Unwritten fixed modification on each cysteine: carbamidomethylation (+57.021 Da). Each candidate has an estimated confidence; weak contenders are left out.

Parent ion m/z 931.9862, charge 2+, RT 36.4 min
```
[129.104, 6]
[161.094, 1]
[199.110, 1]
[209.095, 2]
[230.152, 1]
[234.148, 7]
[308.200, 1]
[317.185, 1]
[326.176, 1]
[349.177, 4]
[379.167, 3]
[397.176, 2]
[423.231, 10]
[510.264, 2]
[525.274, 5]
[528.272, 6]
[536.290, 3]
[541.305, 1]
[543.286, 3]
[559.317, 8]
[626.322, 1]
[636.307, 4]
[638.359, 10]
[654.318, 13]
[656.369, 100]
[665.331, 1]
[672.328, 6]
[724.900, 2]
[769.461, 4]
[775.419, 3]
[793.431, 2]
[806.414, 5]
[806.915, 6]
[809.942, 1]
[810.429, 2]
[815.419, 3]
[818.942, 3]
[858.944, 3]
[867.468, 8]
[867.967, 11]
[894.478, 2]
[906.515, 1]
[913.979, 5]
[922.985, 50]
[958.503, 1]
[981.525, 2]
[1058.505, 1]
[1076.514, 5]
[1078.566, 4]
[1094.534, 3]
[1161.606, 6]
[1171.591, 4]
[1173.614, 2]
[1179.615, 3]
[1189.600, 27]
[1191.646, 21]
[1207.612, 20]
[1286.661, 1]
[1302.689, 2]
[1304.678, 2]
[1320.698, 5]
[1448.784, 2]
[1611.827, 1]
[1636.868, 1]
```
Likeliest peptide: EPSTKEPSTHIPPLDSK (very high, 99%)
Modifications: none; Monoisotopic mass: 1861.9422 Da; Precursor error: +8.4 ppm; Matched intensity: 89%; Protein's organism: Homo sapiens; Measured neutral mass: 1861.958 Da
Identified fragments: 129.10: y1-H2O, 199.11: a2, 209.10: b2-H2O, 230.15: int(TK), 234.15: y2, 308.20: int(IPP), 317.19: int(STK), 326.18: int(PLD), 349.18: y3, 397.18: b4-H2O, 423.23: int(PPLD), 510.26: int(PPLDS), 525.27: b5-H2O, 536.29: int(PSTHI), 541.31: y5-H2O, 543.29: b5, 559.32: y5, 638.36: y6-H2O, 654.32: b6-H2O, 656.37: y6, 672.33: b6, 724.90: y13(2+), 769.46: y7, 775.42: y14(2+), 806.41: b15-H2O(2+), 806.92: b15-NH3(2+), 809.94: y15-H2O(2+), 810.43: y15-NH3(2+), 815.42: b15(2+), 818.94: y15(2+), 858.94: b16(2+), 867.47: y16(2+), 867.97: y16(2+) isotope, 906.52: y8, 922.99: precursor-H2O(2+), 1076.51: b10-H2O, 1094.53: b10, 1179.62: a11, 1189.60: b11-H2O, 1191.65: y11, 1207.61: b11, 1286.66: b12-H2O, 1302.69: y12-H2O, 1320.70: y12, 1448.78: y13, 1611.83: b15-H2O, 1636.87: y15

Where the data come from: Organism(s): Homo sapiens. Proteins were subjected to digestion with trypsin. Fragmentation technique: HCD.